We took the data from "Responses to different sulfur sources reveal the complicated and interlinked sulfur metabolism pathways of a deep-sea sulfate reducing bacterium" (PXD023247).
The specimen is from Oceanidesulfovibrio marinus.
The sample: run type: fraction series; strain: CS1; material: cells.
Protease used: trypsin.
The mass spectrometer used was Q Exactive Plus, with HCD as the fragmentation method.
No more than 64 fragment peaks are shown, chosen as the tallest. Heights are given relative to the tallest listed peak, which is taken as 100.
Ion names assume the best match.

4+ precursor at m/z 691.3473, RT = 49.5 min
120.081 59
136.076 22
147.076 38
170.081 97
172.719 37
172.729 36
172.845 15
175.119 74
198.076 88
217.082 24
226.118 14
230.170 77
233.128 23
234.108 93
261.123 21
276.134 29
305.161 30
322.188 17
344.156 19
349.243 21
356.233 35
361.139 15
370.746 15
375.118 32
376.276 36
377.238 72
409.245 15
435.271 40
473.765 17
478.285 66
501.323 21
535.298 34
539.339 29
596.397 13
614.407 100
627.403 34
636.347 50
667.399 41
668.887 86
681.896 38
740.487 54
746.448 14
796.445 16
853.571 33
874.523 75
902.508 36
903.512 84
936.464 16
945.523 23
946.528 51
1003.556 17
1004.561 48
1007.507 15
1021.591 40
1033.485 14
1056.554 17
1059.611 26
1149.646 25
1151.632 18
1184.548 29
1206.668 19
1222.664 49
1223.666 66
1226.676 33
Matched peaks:
136.076  immonium Y
230.170  intact tag
376.276  y1+
539.339  y2+
627.403  b5+
667.399  y4+
740.487  b6+
796.445  y5+
853.571  b7+
1056.554  y7+
Peptide matches:
- [TMT6plex]-GIGGIIIMSC[Carbamidomethyl]GEEC[Carbamidomethyl]PYEGAYK[TMT6plex] [90%]
Molecular formula: C115[13C]8H194N26[15N]2O37S3
Mass error: +2.5 ppm
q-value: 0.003
Protein: Hydrogenase iron-sulfur subunit (DQK91_16365, A0A6P1ZGL7)
Location: 62-82
Residues whose order the peaks leave open: G1-I5, M8-C14, P15-Y16, G18-A19
Further peaks fit a co-eluting peptide: [TMT6plex]-FTPVAAEIFR (2+, m/z 690.40): y1+ 175.119, y2+ 322.188, y3+ 435.271, b2+ 478.285, y8+ 902.508, b7+ 945.523, y9+ 1003.556